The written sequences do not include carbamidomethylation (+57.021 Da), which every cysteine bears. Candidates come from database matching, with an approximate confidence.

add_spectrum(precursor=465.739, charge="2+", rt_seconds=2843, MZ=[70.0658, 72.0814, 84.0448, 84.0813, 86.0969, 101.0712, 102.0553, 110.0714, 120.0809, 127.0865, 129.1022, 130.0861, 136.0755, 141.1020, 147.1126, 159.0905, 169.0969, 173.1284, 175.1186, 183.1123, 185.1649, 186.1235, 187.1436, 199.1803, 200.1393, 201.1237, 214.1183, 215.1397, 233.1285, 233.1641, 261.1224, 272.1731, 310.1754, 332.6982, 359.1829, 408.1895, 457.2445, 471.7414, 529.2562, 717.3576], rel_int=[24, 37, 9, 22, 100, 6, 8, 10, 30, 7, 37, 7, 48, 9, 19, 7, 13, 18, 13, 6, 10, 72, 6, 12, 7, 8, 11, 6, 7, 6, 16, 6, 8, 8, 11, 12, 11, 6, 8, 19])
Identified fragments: 70.0658 imm(P), 72.0814 imm(V), 84.0813 imm(K-NH3), 120.0809 imm(F), 129.1022 y1-H2O, 130.0861 y1-NH3, 136.0755 imm(Y), 147.1126 y1, 186.1235 a2, 214.1183 b2, 233.1285 int. PY-CO, 261.1224 int. PY, 310.1754 y2, 359.1829 y5++, 408.1895 int. PYF, 457.2445 y3, 717.3576 y5
ID: NVPYFYK, 99%
Molecular formula: C47H63N9O11 | Calculated monoisotopic mass: 929.4647 Da | Intensity explained: 58% | Cleavages seen: 4 of 6 | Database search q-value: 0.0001 | Protein match: Uncharacterized protein (A0A7M7IUA6) | Position in protein: 421-427 | Protein's organism: Nasonia vitripennis | Measured neutral mass: 929.463 Da | Stretches of unproven order: N1-V2, P3-Y4

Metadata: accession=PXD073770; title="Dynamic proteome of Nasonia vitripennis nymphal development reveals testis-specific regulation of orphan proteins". Sample organism: Nasonia vitripennis. Protein cleavage by trypsin. Data acquired on Q Exactive HF.